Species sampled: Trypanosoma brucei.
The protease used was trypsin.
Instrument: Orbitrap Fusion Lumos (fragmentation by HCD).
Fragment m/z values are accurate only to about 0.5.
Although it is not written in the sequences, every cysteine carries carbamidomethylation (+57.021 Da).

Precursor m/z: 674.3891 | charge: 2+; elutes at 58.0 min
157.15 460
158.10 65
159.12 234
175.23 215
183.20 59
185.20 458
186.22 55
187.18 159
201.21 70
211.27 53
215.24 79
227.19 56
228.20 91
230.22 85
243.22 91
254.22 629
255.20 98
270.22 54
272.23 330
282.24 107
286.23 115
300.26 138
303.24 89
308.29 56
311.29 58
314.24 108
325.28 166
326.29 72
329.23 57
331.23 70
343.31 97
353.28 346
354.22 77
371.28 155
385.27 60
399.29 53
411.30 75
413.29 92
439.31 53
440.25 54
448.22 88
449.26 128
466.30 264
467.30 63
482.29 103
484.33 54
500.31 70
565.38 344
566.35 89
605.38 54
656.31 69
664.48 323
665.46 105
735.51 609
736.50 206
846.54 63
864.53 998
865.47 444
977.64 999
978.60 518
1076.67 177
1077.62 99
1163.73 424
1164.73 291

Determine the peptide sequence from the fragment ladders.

Precursor neutral mass is 1346.764 Da (m/z 674.3891, charge state 2+).

Series: y; read from: C-terminus; start: water plus a proton (19.018):
y1 175.23: +156.21 = R
y2 303.24: +128.01 = K/Q
y3 466.30: +163.06 = Y
y4 565.38: +99.08 = V
y5 664.48: +99.10 = V
y6 735.51: +71.03 = A
y7 864.53: +129.02 = E
y8 977.64: +113.11 = L/I
y9 1076.67: +99.03 = V
y10 1163.73: +87.06 = S
Remainder from the last y ion to MH+: 184.04 = perhaps A + L/I, or P + S (order unknown)

b series, N-terminal end first, starting from the mass of a proton (1.007):
b2 185.20: +184.19 = perhaps A + L/I, or P + S (order unknown)
b3 272.23: +87.03 = S
b4 371.28: +99.05 = V
b5 484.33: +113.05 = L/I

Together the steps give [184.19 Da]SVLEAVVY(K/Q)R, with each open stretch written as its mass. L = Leu or Ile.

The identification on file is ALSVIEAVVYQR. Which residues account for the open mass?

184.19 Da is AL, whose residues add up to 184.121.
Calculated mass 1346.756 Da; observed 1346.764 Da.

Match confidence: almost certain, 99%
What each peak is: 157.15 is a2 | 175.23 is y1 | 185.20 is b2 | 254.22 is b3-H2O | 272.23 is b3 | 286.23 is y2-NH3 | 303.24 is y2 | 343.31 is a4 | 353.28 is b4-H2O | 354.22 is b4-H2O isotope | 371.28 is b4 | 448.22 is y3-H2O | 449.26 is y3-NH3 | 466.30 is y3 | 467.30 is y3 isotope | 484.33 is b5 | 565.38 is y4 | 566.35 is y4 isotope | 664.48 is y5 | 735.51 is y6 | 736.50 is y6 isotope | 846.54 is y7-H2O | 864.53 is y7 | 865.47 is y7 isotope | 977.64 is y8 | 978.60 is y8 isotope | 1076.67 is y9 | 1077.62 is y9 isotope | 1163.73 is y10 | 1164.73 is y10 isotope